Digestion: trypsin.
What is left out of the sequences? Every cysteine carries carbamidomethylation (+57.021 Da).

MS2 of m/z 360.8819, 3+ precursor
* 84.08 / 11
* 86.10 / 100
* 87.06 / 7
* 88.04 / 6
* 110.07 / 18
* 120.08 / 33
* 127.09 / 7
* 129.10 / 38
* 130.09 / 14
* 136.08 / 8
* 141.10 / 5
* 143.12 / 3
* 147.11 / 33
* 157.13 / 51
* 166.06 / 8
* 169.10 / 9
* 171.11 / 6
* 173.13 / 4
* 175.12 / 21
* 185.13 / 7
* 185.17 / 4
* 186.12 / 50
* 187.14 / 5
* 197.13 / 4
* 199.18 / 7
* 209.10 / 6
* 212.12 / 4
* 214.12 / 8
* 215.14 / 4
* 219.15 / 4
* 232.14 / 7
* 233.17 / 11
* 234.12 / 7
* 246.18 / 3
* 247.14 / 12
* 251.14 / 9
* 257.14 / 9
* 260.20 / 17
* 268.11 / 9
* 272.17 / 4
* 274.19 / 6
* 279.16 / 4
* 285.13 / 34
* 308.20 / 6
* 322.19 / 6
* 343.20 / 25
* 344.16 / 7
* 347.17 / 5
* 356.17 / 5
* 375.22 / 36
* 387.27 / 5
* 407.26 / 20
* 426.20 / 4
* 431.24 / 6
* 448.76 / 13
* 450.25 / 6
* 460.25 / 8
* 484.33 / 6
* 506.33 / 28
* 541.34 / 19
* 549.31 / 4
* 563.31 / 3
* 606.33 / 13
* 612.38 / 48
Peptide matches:
#1 AIFHAGPIVR - 99%
PTMs: none
Theoretical neutral mass: 1079.6240 Da
Share of listed intensity explained: 47%
Measured neutral mass: 1079.624 Da
Order not shown by the fragments: A1-I2
Assignments:
  86.10 L/I immonium
  110.07 H immonium
  120.08 F immonium
  157.13 a2+
  175.12 y1+
  185.13 b2+
  209.10 internal-HA
  257.14 internal-FH-CO
  274.19 y2+
  285.13 internal-FH
  356.17 internal-FHA
  375.22 y7++
  387.27 y3+
  448.76 y8++
  484.33 y4+
  541.34 y5+
  612.38 y6+